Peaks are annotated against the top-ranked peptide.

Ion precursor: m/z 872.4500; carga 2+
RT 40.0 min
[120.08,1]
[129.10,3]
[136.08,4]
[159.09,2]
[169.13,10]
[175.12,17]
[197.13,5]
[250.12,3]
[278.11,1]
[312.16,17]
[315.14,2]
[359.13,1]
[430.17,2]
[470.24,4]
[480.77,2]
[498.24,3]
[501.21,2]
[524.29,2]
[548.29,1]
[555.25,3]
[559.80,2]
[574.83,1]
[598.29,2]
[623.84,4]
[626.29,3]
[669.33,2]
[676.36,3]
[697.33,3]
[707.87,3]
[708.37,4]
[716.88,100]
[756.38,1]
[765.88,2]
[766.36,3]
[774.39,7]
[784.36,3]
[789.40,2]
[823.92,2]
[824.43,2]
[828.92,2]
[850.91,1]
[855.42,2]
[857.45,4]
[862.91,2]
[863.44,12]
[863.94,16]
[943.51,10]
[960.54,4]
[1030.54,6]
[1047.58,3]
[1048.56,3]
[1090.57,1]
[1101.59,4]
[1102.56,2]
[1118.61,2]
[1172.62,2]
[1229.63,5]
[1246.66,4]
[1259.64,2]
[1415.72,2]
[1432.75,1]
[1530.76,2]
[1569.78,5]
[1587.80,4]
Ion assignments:
175.12,y1 +R
960.54,y8
480.77,y8²⁺
524.29,y9²⁺ +S
1118.61,y10 +A
559.80,y10²⁺
1246.66,y12 +GA
623.84,y12²⁺
1432.75,y13 +W
716.88,y13²⁺
774.39,y14²⁺ +D
823.92,y15²⁺ +V
197.13,b2 +PV
312.16,b3 +D
498.24,b4 +W
555.25,b5 +G
626.29,b6 +A
697.33,b7 +A
784.36,b8 +S
1569.78,b15
548.29,y4-NH3
676.36,y5-NH3
943.51,y8-NH3
1030.54,y9-NH3
1101.59,y10-NH3
1172.62,y11-NH3
1229.63,y12-NH3
1415.72,y13-NH3
707.87,y13-H2O²⁺
708.37,y13-NH3²⁺
1530.76,y14-NH3
765.88,y14-NH3²⁺
169.13,a2
470.24,a4
669.33,a7
863.44,parent-H2O²⁺
863.94,parent-NH3²⁺
315.14,int. WGA
430.17,int. DWGA
120.08,immonium F
159.09,immonium W
824.43,y15²⁺ iso1
Leading candidate: PVDWGAASPAVQSFRR 0.99
Share of listed intensity explained: 86%
Cleavages seen: 9 of 15
Organism: Bos taurus
Measured neutral mass: 1742.885 Da

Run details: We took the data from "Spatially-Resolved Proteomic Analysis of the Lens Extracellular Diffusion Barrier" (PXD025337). Organism of origin: Bos taurus. Laser capture microdissection of three cortical regions; soluble and insoluble fractions prepared; reduction, alkylation, Lys-C/trypsin digestion; LC-MS/MS on Q Exactive Plus. Recorded for this sample: material: lens cortex (laser capture microdissected). The protease used was trypsin. Mass spectrometer: Q Exactive Plus. Fragmentation method: HCD.